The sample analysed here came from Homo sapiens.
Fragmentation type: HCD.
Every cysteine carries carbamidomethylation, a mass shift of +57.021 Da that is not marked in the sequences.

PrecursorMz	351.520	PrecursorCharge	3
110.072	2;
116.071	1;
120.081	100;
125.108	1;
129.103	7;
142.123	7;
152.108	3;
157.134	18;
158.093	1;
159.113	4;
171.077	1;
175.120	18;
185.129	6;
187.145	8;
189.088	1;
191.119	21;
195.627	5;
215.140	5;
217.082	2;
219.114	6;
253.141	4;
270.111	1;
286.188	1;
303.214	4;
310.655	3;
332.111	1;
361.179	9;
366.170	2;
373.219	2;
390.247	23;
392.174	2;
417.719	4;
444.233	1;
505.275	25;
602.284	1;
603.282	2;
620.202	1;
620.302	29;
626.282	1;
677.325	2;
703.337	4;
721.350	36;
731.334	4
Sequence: FALTDDSKR 99%
Molecular formula: C45H73N13O16; Monoisotopic mass: 1051.5298 Da; Matched intensity: 89%; Protein: tRNA (guanine-N(7)-)-methyltransferase non-catalytic subunit WDR4 (WDR4, P57081); Location: 76-84; Taxon: Homo sapiens; Measured neutral mass: 1051.538 Da; Order taken from the database: F1-A2
Peak identities:
ion	m/z
imm F	120.08
internal AL-28	157.13
y1-17	158.09
y1	175.12
internal AL	185.13
internal LT-28	187.15
internal TD-28	189.09
a2	191.12
y3^2+	195.63
internal LT	215.14
internal TD	217.08
b2	219.11
y4^2+	253.14
y2-17	286.19
y2	303.21
y5^2+	310.66
internal TDD	332.11
y6^2+	361.18
y3-17	373.22
y3	390.25
y7^2+	417.72
y8-18^2+	444.23
y4	505.28
y5-17	603.28
y5	620.30
y6-18	703.34
y6	721.35